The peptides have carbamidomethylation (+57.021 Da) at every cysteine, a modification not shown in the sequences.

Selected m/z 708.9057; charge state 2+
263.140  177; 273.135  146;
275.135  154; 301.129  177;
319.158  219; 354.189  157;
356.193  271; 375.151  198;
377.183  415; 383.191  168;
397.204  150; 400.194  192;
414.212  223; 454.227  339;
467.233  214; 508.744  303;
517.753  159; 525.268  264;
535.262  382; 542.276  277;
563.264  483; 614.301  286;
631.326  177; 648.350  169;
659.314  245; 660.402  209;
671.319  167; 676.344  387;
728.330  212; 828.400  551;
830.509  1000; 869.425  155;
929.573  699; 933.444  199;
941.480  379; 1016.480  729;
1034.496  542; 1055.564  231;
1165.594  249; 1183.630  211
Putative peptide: STDALVGLVTTLAR
P(correct): 75%
Neutral mass: 1415.797 Da
Ion assignments:
375.151: b4
660.402: y6
830.509: y8
929.573: y9

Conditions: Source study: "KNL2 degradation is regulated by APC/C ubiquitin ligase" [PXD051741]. Derived from Arabidopsis thaliana. Sample conditions: extract: IgG bead affinity purification, in-gel tryptic digest. The protein sample was treated with trypsin for digestion. The instrument used was maXis.